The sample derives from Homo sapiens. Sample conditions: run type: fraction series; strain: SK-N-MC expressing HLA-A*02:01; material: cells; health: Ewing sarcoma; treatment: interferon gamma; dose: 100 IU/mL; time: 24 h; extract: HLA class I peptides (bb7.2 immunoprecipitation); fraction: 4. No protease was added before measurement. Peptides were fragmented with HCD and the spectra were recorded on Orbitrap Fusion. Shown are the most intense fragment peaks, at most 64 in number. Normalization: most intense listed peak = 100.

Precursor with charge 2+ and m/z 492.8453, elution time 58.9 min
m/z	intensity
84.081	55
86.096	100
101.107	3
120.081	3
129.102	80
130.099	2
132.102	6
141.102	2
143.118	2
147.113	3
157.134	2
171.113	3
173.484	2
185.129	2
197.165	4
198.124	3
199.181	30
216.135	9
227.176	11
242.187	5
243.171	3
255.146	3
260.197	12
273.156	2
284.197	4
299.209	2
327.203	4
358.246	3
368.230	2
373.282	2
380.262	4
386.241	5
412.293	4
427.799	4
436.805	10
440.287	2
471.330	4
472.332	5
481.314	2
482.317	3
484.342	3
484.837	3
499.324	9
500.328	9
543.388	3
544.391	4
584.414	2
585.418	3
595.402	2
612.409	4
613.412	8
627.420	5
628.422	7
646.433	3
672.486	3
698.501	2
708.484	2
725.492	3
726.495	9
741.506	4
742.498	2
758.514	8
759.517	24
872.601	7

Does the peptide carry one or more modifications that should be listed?
The answer is no.

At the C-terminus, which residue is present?
The residue is leucine or isoleucine (L/I).

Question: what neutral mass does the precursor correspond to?
Computed: 983.676 Da. Method: (m/z − 1.00728) × 2.

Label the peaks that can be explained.
- imm K-NH3, 84.081
- imm L/I, 86.096
- imm K, 101.107
- y1, 132.102
- a2, 199.181
- b2, 227.176
- y2-H2O, 242.187
- y2-NH3, 243.171
- int(SKG-H2O), 255.146
- y2, 260.197
- int(SKG), 273.156
- int(GLI), 284.197
- int(KGL), 299.209
- y3, 373.282
- int(LSKG), 386.241
- int(KGLI), 412.293
- a5, 471.330
- b5-H2O, 481.314
- b5, 499.324
- y5, 543.388
- a6, 584.414
- b6, 612.409
- b7, 725.492
- y7, 758.514

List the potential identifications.
1. LLSKGLIKL, 0.99

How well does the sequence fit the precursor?
The computed m/z is 492.8444; the error is therefore +1.8 ppm.